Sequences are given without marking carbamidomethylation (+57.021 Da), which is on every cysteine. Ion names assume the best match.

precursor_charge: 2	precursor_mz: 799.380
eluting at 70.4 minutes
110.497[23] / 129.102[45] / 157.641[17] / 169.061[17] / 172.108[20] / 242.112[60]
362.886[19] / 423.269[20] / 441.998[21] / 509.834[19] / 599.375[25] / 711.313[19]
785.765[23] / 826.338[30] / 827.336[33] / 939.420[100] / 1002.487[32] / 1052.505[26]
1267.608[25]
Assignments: 711.313 [y5+] | 826.338 [y6+ +D] | 939.420 [y7+ +L] | 1052.505 [y8+ +I] | 1267.608 [y10+ +NT] | 129.102 [y1-H2O+] | 242.112 [b3-H2O+]
Best match: SATANTILDQECFK
Match confidence: fairly high, 90%
Explained intensity: 53%
Bonds covered: 5 of 13
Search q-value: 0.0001
From protein: Uncharacterized LOC115582431 (LOC115582431, A0A671USS1)
Species: Sparus aurata

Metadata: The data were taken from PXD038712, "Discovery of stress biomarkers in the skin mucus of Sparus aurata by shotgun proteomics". The origin of the sample is Sparus aurata. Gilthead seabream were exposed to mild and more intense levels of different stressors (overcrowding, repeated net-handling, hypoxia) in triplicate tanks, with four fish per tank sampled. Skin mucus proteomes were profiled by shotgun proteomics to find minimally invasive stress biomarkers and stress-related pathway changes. Experimental condition: material: skin mucus; treatment: hypoxia. The digestion used trypsin. Acquired on Q Exactive.